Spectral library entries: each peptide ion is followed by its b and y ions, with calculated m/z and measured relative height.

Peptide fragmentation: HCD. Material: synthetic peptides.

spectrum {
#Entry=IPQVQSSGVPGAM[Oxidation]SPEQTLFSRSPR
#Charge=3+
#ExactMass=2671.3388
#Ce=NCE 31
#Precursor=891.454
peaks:
175.119=13 "y1+"
211.144=27 "b2+"
272.172=7 "y2+"
339.203=34 "b3+"
438.271=21 "b4+"
566.330=13 "b5+"
653.362=5 "b6+"
659.349=10 "y11++"
702.865=5 "y12++"
797.415=6 "b8+"
840.412=5 "y15++"
888.939=100 "y16++"
896.484=12 "b9+"
938.473=5 "y17++"
966.983=30 "y18++"
1010.499=32 "y19++"
1054.016=62 "y20++"
1118.045=51 "y21++"
1167.579=52 "y22++"
1231.608=22 "y23++"
}

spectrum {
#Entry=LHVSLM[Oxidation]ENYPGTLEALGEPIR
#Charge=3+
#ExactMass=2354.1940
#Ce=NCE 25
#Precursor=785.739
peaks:
175.119=4 "y1+"
251.150=3 "b2+"
342.706=2 "y6++"
350.219=3 "b3+"
385.256=21 "y3+"
437.251=1 "b4+"
442.745=1 "y8++"
470.731=4 "b8++"
499.287=2 "y9++"
514.298=14 "y4+"
550.335=2 "b5+"
552.263=13 "b9++"
571.320=100 "y5+"
600.790=2 "b10++"
626.848=44 "y12++"
629.300=2 "b11++"
679.824=14 "b12++"
684.404=39 "y6+"
697.370=3 "b6+"
708.380=3 "y13++"
736.366=11 "b13++"
755.441=40 "y7+"
765.402=1 "y14++"
800.887=25 "b14++"
826.413=2 "b7+"
836.406=32 "b15++"
884.484=39 "y8+"
892.948=10 "b16++"
921.459=3 "b17++"
940.456=11 "b8+"
985.980=2 "b18++"
997.568=10 "y9+"
1098.615=3 "y10+"
1103.519=36 "b9+"
1155.637=6 "y11+"
1252.690=21 "y12+"
1257.593=4 "b11+"
1358.641=7 "b12+"
1471.725=3 "b13+"
1600.768=1 "b14+"
1671.805=1 "b15+"
}

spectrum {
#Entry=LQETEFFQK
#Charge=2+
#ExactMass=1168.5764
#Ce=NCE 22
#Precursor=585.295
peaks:
147.113=7 "y1+"
242.150=60 "b2+"
275.171=6 "y2+"
371.193=13 "b3+"
400.203=1 "y6++"
422.240=8 "y3+"
472.240=3 "b4+"
528.753=16 "y8++"
569.308=11 "y4+"
601.283=3 "b5+"
698.351=8 "y5+"
748.351=3 "b6+"
799.398=24 "y6+"
895.420=2 "b7+"
928.441=100 "y7+"
1023.478=3 "b8+"
1056.500=5 "y8+"
}

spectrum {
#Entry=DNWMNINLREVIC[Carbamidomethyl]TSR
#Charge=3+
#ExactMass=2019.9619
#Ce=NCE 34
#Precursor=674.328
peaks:
175.119=22 "y1+"
230.077=28 "b2+"
262.151=2 "y2+"
318.660=1 "y5++"
363.199=3 "y3+"
416.156=12 "b3+"
510.766=7 "y8++"
523.229=6 "y4+"
567.308=7 "y9++"
624.330=26 "y10++"
636.313=9 "y5+"
680.872=26 "y11++"
735.382=4 "y6+"
737.893=94 "y12++"
803.414=100 "y13++"
864.424=3 "y7+"
896.453=40 "y14++"
}

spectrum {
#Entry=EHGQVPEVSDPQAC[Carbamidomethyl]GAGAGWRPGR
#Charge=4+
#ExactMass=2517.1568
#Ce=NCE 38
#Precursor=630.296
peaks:
175.119=7 "y1+"
243.151=1 "y4++"
267.109=17 "b2+"
286.156=1 "y8+++"
324.130=6 "b3+"
324.659=4 "b6++"
329.193=19 "y3+"
364.701=1 "y6++"
382.186=1 "y11+++"
389.180=3 "b7++"
400.220=1 "y7++"
428.730=7 "y8++"
448.551=1 "y13+++"
452.189=26 "b4+"
464.249=3 "y9++"
480.902=22 "y14+++"
485.294=1 "y4+"
492.760=24 "y10++"
551.257=56 "b5+"
572.775=36 "y11++"
608.294=71 "y12++"
648.310=2 "b6+"
672.323=26 "y13++"
720.849=100 "y14++"
728.395=1 "y6+"
777.353=19 "b7+"
778.363=9 "y15++"
821.879=6 "y16++"
856.454=2 "y8+"
871.413=2 "y17++"
876.421=4 "b8+"
963.453=1 "b9+"
984.512=2 "y10+"
1078.480=4 "b10+"
1144.543=2 "y11+"
1215.580=1 "y12+"
}